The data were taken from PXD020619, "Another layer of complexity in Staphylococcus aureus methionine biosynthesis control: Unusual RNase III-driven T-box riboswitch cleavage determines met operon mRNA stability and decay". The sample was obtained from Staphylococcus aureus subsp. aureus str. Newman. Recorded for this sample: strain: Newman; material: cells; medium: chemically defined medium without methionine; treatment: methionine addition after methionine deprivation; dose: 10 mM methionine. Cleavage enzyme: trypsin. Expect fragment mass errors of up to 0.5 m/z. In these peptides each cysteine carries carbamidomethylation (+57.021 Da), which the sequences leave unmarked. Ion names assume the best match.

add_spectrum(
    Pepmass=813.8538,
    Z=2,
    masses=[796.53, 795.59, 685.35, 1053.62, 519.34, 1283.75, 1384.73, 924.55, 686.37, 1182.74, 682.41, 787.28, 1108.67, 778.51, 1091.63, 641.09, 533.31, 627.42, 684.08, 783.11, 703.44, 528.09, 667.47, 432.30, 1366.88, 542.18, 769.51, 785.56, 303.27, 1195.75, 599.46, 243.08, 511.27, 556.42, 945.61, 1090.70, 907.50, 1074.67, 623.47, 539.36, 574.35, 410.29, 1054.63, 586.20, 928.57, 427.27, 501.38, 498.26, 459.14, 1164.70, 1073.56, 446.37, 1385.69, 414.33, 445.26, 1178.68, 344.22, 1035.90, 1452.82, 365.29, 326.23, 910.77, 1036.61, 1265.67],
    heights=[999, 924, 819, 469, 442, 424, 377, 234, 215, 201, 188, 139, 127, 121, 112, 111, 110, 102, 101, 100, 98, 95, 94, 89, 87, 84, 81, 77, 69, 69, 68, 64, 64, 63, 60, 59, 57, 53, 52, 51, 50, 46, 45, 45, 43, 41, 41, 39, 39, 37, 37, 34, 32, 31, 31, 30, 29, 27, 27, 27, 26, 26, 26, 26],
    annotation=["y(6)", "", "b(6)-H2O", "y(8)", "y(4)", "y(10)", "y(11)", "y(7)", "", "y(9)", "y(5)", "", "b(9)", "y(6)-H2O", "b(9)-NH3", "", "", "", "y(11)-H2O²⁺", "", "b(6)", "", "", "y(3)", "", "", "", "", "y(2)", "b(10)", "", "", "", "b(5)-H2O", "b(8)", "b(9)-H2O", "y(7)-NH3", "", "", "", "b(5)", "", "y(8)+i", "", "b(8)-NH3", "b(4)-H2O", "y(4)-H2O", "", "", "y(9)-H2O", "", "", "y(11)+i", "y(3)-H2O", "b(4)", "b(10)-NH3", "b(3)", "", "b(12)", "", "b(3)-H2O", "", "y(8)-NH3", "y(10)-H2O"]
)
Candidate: NQTTEEQNYSEQR
ID confidence: 0.99
Other possibilities: n/a
Mods: none
Calculated mass: 1625.6918 Da
Mass error: +0.8 ppm
Bonds covered: 11 of 12
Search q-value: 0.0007